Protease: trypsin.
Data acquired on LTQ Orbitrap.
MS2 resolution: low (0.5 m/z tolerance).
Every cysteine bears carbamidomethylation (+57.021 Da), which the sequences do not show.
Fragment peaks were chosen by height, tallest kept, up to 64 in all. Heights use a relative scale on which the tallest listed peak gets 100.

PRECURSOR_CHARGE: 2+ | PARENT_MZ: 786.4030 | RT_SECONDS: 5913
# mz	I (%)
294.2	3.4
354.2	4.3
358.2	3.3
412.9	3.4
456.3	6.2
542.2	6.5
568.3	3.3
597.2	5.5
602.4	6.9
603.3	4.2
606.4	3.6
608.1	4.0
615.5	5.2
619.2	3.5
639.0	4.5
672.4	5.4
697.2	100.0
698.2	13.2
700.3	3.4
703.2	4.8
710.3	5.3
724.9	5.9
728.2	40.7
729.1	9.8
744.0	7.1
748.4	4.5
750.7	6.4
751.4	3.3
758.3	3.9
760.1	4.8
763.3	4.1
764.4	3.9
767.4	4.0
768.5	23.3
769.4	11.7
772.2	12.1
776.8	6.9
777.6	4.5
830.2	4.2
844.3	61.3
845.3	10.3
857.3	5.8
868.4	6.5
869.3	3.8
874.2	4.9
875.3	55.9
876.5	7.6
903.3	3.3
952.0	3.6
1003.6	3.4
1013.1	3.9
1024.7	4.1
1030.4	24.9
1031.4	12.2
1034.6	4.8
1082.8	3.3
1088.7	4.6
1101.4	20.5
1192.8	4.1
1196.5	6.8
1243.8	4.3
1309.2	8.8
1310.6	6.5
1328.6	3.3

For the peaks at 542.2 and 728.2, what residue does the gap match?
They sit 186.0 apart, and that matches tryptophan (W) (residue mass 186.1).

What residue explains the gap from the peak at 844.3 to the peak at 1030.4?
The peaks are 186.1 apart, matching tryptophan (W) with residue mass 186.1.

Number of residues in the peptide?
Number of residues: 14.

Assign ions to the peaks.
697.2 = y7 | 844.3 = y8 | 1030.4 = y9 | 1101.4 = y10 | 542.2 = b5 | 728.2 = b6 | 875.3 = b7 | 710.3 = b6-H2O | 857.3 = b7-H2O | 700.3 = a6 | 698.2 = y7 isotope | 729.1 = b6 isotope | 845.3 = y8 isotope | 876.5 = b7 isotope | 1031.4 = y9 isotope

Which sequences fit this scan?
LDLEAWFPGSGAFR(+6)
P(correct): 0.99
Other possibilities: nothing close

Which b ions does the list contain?
b5, b6 and b7.

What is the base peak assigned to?
The signal at m/z 697.2 corresponds to y7, namely the last 7 residues (PGSGAFR), charge 1+.